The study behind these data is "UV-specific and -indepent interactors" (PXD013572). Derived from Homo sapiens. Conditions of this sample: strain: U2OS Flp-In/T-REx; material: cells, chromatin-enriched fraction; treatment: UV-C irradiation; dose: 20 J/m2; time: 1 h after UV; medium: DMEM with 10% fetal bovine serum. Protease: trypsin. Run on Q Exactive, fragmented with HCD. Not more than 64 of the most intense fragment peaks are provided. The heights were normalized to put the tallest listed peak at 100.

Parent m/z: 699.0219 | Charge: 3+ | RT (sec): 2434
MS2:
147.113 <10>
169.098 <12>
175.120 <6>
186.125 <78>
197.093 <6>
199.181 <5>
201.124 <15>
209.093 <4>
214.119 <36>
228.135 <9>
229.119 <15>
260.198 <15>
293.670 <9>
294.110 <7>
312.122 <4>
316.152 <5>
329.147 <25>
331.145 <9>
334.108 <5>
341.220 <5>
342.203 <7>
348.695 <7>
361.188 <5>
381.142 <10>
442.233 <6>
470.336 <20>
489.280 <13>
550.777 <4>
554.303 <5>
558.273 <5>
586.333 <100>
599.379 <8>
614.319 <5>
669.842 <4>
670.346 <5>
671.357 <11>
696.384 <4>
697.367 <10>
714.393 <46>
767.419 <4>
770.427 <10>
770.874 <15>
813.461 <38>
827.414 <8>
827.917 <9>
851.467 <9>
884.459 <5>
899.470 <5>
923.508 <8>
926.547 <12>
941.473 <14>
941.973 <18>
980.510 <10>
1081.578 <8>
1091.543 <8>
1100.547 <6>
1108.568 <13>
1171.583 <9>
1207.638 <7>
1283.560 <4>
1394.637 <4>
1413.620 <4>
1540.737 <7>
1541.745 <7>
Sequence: NVDLLSDMVQEHDEPILK
Confidence: 99%
Chemical formula: C90H147N23O32S
Monoisotopic mass: 2094.0303 Da
Error: +6.5 ppm
Share of listed intensity explained: 50%
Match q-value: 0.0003
Source protein: Nucleosome assembly protein 1-like 1 (NAP1L1, P55209)
Organism: Homo sapiens
Neutral mass: 2094.044 Da
Order not fixed by the main ion series: N1-V2, S6-D7, H12-D13, P15-I16
Marked peaks: {"147.11": "y1", "186.13": "a2", "197.09": "b2-17", "201.12": "internal-LS", "214.12": "b2", "228.14": "internal-VQ", "229.12": "internal-DL", "260.20": "y2", "312.12": "b3-17", "316.15": "internal-LSD", "329.15": "b3", "334.11": "internal-SDM", "342.20": "internal-DLL", "442.23": "b4", "470.34": "y4", "599.38": "y5", "669.84": "y11(2+)", "670.35": "y11(2+) isotope", "770.87": "y13(2+)", "827.41": "y14(2+)", "827.92": "y14(2+) isotope", "851.47": "y7", "941.47": "y16(2+)", "941.97": "y16(2+) isotope", "980.51": "y8", "1091.54": "y9-17", "1108.57": "y9", "1207.64": "y10", "1540.74": "y13", "1541.75": "y13 isotope"}